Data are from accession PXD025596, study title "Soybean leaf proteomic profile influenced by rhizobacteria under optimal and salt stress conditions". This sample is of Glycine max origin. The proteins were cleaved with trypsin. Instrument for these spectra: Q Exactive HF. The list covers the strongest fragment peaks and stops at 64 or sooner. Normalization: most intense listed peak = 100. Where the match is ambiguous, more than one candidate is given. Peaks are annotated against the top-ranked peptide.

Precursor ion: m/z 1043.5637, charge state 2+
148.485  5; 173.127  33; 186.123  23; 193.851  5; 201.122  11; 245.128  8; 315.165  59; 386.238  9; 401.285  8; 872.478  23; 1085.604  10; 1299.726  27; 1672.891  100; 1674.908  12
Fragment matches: 401.285 (y3 +LLR), 872.478 (y7), 1085.604 (y9 +NV), 1299.726 (y11 +TI), 1672.891 (y14 +PFE), 201.122 (b2 +SL), 315.165 (b3 +N), 173.127 (a2), 245.128 (PF internal)
Peptide call: SLNVPFETINVLENDLLR
Certainty: fairly high, 90%
Mods: none
Calculated monoisotopic mass: 2085.1106 Da
Error: +1.1 ppm
Intensity explained: 84%
Bonds covered: 7 of 17
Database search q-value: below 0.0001
Neutral mass: 2085.113 Da
Residues whose order the peaks leave open: S1-L2, P5-E7, T8-I9, N10-V11, L12-D15, L16-R18